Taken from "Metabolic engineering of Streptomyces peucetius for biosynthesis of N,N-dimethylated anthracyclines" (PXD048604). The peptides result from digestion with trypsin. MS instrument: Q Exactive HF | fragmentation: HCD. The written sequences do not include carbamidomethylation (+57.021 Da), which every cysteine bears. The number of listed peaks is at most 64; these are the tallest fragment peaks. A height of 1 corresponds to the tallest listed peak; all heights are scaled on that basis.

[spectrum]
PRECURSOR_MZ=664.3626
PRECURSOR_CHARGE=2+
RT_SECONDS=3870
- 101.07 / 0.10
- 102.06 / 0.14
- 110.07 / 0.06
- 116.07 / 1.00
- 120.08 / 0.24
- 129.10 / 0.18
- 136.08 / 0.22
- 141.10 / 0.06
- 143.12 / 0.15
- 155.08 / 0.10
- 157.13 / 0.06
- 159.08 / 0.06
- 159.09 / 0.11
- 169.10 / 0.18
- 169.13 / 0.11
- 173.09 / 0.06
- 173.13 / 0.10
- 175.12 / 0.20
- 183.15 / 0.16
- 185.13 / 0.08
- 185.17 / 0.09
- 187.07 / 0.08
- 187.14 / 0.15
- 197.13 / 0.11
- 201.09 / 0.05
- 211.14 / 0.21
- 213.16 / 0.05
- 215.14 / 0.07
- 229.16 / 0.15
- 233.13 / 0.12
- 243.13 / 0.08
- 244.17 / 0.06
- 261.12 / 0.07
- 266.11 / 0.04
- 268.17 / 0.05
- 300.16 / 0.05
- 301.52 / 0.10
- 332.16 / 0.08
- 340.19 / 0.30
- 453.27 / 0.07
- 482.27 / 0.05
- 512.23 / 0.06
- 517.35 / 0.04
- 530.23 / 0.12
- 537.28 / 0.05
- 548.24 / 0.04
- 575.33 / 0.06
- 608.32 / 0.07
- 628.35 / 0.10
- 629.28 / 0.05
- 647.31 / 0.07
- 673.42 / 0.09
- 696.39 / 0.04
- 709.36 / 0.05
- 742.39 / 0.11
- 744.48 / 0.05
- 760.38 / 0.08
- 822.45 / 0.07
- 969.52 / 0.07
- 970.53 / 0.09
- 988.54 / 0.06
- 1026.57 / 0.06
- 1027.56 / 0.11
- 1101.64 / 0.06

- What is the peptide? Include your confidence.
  {"VLEGM(+15.99)TIPLELP": "99%"}

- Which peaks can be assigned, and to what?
  y1 at 116.07; y3-H2O at 340.19; y2-H2O at 211.14; y2 at 229.16; imm(E) at 102.06; b7-H2O at 742.39; a2 at 185.17; b9 at 970.53; b7 at 760.38; y4-H2O at 453.27; b6 at 647.31; b2 at 213.16; internal LEG at 300.16; b5-CH4SO at 482.27

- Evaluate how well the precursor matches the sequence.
  m/z calculated: 664.3625. Resulting error: +0.1 ppm.

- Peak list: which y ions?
  y1 and y2.

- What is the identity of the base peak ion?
  The signal at m/z 116.07 is annotated y1: the last residue (P), charge 1+.

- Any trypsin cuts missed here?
  None were missed.